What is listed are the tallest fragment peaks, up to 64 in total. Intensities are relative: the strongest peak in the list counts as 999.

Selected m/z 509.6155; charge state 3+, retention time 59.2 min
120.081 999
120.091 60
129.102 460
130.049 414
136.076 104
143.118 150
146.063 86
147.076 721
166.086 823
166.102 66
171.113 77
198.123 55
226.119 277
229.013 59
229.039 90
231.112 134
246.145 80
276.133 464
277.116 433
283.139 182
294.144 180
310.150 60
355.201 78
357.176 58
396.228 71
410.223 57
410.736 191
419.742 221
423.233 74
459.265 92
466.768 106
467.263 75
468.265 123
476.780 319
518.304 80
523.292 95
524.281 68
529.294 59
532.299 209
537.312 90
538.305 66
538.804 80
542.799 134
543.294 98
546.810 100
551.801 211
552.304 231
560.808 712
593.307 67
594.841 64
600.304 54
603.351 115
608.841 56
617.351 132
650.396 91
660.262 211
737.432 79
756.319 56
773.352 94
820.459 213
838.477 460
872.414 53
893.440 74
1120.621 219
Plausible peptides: {"KVATHLSTPQGLQF": 0.99}
PTMs: none
Calculated mass: 1525.8253 Da
Mass error: -0.4 ppm
Backbone bonds with an ion: 9 of 13
From protein: Tenascin-R (TNR, Q92752)
Fragment ions: 120.081 (immonium F), 143.118 (internal-VA-CO), 166.086 (y1), 171.113 (internal-VA), 198.123 (internal-PQ-CO), 226.119 (internal-PQ), 276.133 (y2-H2O), 277.116 (y2-NH3), 283.139 (internal-PQG), 294.144 (y2), 310.150 (internal-ATH), 410.736 (b8-H2O++), 419.742 (b8++), 423.233 (internal-ATHL), 459.265 (b9-H2O++), 468.265 (b9++), 523.292 (b10-H2O++), 524.281 (internal-PQGLQ), 532.299 (b10++), 537.312 (b5), 551.801 (b11-H2O++), 552.304 (b11-H2O++ 13C), 560.808 (b11++), 608.841 (b12-NH3++), 617.351 (b12++), 650.396 (b6), 737.432 (b7), 820.459 (b8-H2O), 838.477 (b8), 1120.621 (b11)

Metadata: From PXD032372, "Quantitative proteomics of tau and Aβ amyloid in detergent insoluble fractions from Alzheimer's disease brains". Taxonomy: Homo sapiens. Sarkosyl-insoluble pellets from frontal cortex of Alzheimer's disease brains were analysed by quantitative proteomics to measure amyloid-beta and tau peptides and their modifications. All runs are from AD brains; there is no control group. Experimental condition: material: frontal cortex; clinical group: Alzheimer's disease. The proteins were cleaved with Lys-N. Instrument and fragmentation method: Orbitrap Eclipse, HCD.